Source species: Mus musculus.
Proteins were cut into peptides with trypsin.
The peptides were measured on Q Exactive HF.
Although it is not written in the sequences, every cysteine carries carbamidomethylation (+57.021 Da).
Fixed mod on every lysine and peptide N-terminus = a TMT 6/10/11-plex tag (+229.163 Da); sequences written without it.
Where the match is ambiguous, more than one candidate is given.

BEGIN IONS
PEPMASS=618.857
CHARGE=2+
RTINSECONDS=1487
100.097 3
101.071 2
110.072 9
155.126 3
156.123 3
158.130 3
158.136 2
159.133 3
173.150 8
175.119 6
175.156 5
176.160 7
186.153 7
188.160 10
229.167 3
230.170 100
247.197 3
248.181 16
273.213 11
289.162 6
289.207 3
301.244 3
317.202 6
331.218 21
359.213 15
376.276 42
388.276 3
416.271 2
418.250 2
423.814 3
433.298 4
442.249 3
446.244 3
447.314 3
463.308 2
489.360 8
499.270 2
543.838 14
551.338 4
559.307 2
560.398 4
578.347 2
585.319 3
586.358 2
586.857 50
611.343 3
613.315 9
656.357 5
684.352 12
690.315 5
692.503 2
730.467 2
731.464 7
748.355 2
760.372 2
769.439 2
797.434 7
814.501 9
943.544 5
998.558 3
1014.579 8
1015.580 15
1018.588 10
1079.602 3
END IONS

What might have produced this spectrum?
EM[+15.9949]GNAIK
Match confidence: 98%

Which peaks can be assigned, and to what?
[(230.170, "intact tag"), (331.218, "a1"), (359.213, "b1"), (376.276, "y1"), (442.249, "b2-CH4SO"), (489.360, "y2"), (499.270, "b3-CH4SO"), (560.398, "y3"), (586.857, "prec-CH4SO^2"), (613.315, "b4-CH4SO"), (684.352, "b5-CH4SO"), (731.464, "y5"), (748.355, "b5"), (797.434, "b6-CH4SO"), (814.501, "y6-CH4SO")]

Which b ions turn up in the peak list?
b1 and b5.

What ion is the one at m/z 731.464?
For m/z 731.464, the assignment is y5: the last 5 residues (GNAIK), charge 1+.

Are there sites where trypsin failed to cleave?
Count: 0.

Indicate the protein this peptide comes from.
Caveolae-associated protein 4 (Cavin4, A2AMM0), residues 60 to 66.